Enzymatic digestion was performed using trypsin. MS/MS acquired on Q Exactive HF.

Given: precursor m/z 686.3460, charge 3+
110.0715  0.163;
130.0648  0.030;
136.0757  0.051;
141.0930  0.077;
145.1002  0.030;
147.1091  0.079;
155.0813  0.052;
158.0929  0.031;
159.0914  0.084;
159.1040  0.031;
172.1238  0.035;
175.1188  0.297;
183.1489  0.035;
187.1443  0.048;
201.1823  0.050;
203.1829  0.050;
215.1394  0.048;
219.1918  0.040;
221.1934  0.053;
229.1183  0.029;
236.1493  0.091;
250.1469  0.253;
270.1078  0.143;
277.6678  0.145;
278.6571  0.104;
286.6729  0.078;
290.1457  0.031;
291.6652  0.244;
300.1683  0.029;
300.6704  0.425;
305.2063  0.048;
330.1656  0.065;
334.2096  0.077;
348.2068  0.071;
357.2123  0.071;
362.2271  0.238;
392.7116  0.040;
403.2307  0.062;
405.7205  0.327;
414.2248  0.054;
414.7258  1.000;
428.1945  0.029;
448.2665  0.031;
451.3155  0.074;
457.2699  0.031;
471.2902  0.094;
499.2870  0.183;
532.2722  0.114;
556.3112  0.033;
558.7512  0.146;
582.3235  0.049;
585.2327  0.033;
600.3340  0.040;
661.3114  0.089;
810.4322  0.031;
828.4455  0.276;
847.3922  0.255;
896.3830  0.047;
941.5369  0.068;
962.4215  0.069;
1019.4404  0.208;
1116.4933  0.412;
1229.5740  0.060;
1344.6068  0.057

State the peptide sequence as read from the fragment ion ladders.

The neutral mass is 2056.016 Da for the 3+ precursor at m/z 686.3460.

y ladder, read from the C-terminal end, beginning with water plus a proton (19.018):
y1 175.1188: +156.1010 = R
y2 290.1457: +115.0269 = D
y3 403.2307: +113.0850 = L/I
y4 532.2722: +129.0415 = E
y5 661.3114: +129.0392 = E
y6 847.3922: +186.0808 = W
y7 962.4215: +115.0293 = D
y8 1019.4404: +57.0189 = G
y9 1116.4933: +97.0529 = P
y10 1229.5740: +113.0807 = L/I
y11 1344.6068: +115.0328 = D
Whole peptide (MH+) minus the last y ion: 712.42 = a gap, not read here

b series, read from the N-terminus, beginning at a proton (1.007):
b1 362.2271: +361.2198 = G with the terminal +304.21
b2 499.2870: +137.0599 = H
b3 600.3340: +101.0470 = T
b5 828.4455: +228.1115 = a mass that would fit D + L/I, or E + V, or M + P
b6 941.5369: +113.0914 = L/I

The complement of y 1344.6068 lies 113.09 from b 600.3340: L/I

Answer: the peptide is [+304.2054]-GHTLDLPGDWEELDR, with calculated mass 2056.017 Da. Note that the steps do not separate L from I.

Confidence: confident, 99%
Assigned peaks: 110.07 (H immonium); 155.08 (internal PG); 158.09 (y1-NH3); 159.09 (W immonium); 175.12 (y1); 187.14 (internal TL-CO); 215.14 (internal TL); 229.12 (internal LD); 250.15 (b2++); 270.11 (internal PGD); 290.15 (y2); 291.67 (b3-H2O++); 300.67 (b3++); 330.17 (internal TLD); 348.21 (b4-H2O++); 357.21 (b4++); 362.23 (b1); 403.23 (y3); 405.72 (b5-H2O++); 414.73 (b5++); 471.29 (a2); 499.29 (b2); 532.27 (y4); 558.75 (y9++); 582.32 (b3-H2O); 585.23 (internal PGDWE); 600.33 (b3); 661.31 (y5); 810.43 (b5-H2O); 828.45 (b5); 847.39 (y6); 941.54 (b6); 962.42 (y7); 1019.44 (y8); 1116.49 (y9); 1229.57 (y10); 1344.61 (y11)